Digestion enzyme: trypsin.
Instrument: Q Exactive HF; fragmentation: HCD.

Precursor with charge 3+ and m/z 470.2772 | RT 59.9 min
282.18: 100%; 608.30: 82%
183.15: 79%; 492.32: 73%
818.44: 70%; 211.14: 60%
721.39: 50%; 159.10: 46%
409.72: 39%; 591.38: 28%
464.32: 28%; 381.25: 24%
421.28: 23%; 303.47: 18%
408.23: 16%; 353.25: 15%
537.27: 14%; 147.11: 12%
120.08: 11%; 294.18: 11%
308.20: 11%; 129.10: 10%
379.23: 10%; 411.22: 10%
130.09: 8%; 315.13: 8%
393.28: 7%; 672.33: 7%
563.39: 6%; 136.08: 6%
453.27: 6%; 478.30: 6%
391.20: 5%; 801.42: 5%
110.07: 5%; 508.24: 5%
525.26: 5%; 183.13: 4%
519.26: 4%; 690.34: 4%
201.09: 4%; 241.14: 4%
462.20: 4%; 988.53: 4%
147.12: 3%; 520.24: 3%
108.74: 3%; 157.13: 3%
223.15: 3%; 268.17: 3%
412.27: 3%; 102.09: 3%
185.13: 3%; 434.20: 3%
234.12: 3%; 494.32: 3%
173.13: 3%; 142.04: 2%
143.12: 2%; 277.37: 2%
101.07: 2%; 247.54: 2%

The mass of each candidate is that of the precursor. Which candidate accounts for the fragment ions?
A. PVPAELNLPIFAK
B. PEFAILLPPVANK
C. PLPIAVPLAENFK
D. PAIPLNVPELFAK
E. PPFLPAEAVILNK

Choice C (PLPIAVPLAENFK). Matched b and y ions per candidate: 4 for A, 1 for B, 14 for C, 5 for D and 1 for E.

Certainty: secure, 99%
Identified fragments:
mz,ion
120.08,Imm-F
129.10,y1-H2O
130.09,y1-NH3
147.11,y1
157.13,IA-CO internal
183.15,a2
185.13,IA internal
201.09,AE internal
211.14,b2
268.17,AVP internal
282.18,PIA internal
294.18,y2
308.20,b3
315.13,AEN internal
381.25,PIAV internal
391.20,y3-NH3
393.28,a4
408.23,y3
409.72,y7²⁺
411.22,PLAE internal
421.28,b4
464.32,a5
478.30,PIAVP internal
492.32,b5
519.26,y4-H2O
520.24,y4-NH3
525.26,PLAEN internal
537.27,y4
563.39,a6
591.38,b6
608.30,y5
672.33,PLAENF internal
721.39,y6
801.42,y7-NH3
818.44,y7
988.53,y9